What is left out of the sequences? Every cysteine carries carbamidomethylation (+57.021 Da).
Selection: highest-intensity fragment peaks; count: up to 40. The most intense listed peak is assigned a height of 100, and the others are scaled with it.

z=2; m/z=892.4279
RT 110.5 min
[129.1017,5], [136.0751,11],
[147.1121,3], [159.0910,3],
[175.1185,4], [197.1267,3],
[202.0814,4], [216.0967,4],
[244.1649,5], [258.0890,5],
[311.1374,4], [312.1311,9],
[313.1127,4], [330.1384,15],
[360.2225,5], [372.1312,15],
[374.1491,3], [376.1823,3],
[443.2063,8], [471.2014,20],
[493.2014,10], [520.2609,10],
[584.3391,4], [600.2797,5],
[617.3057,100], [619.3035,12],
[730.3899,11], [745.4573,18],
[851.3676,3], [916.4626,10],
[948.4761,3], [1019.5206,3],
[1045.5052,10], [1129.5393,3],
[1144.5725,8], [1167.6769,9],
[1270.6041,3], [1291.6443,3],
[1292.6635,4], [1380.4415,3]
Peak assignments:
129.1017  y1-H2O
136.0751  immonium Y
147.1121  y1
159.0910  immonium W
202.0814  b2
216.0967  SQ internal
258.0890  PC internal
311.1374  YF internal
312.1311  b3-H2O
313.1127  b3-NH3
330.1384  b3
360.2225  y3
372.1312  PCN internal
374.1491  CNV internal
376.1823  FVE internal
471.2014  PCNV internal
493.2014  b4
600.2797  y5-NH3
617.3057  y5
730.3899  y6
916.4626  y7
1045.5052  y8
1144.5725  y9
1291.6443  y10
Ranked matches:
1. NSQYFVEWIPCNVK (99%)
Mods: only the fixed ones; Elemental formula: C82H118N20O23S; Theoretical neutral mass: 1782.8399 Da; Precursor mass error: +0.7 ppm; Share of listed intensity explained: 74%; Cleavages seen: 10 of 13

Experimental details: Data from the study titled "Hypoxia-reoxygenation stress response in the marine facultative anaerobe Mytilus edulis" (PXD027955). The analysed material came from Mytilus edulis. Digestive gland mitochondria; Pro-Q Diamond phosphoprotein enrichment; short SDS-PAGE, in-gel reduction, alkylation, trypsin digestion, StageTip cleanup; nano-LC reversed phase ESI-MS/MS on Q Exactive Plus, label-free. Conditions of this sample: material: digestive gland mitochondria; extract: phosphoprotein enrichment; treatment: normoxic control. Enzyme: trypsin.